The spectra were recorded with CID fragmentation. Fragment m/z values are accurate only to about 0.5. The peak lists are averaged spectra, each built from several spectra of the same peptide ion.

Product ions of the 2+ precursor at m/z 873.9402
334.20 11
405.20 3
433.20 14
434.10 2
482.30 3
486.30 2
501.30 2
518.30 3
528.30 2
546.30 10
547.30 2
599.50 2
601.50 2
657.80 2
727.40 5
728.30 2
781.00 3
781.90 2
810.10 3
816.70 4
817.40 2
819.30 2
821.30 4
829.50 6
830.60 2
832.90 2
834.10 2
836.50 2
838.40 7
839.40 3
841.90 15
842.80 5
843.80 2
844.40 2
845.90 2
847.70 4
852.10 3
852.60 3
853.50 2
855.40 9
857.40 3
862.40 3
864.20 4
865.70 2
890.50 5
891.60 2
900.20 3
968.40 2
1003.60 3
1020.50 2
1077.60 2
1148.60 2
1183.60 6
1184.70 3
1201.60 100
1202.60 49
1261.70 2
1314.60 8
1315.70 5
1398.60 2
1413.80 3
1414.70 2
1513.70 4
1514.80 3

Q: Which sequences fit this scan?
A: DAM[Oxidation]VIPTLYGALHDSK [99%]

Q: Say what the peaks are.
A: 334.20 is b3; 405.20 is a4; 433.20 is b4; 434.10 is b4 isotope; 486.30 is y4; 518.30 is a5; 528.30 is b5-H2O; 546.30 is b5; 547.30 is b5 isotope; 727.40 is y7; 728.30 is y7 isotope; 781.00 is y14 2+; 829.50 is a8; 857.40 is b8; 890.50 is y8; 891.60 is y8 isotope; 1003.60 is y9; 1020.50 is b9; 1077.60 is b10; 1148.60 is b11; 1183.60 is y11-H2O; 1201.60 is y11; 1202.60 is y11 isotope; 1261.70 is b12; 1314.60 is y12; 1315.70 is y12 isotope; 1413.80 is y13; 1414.70 is y13 isotope; 1513.70 is b14; 1514.80 is b14 isotope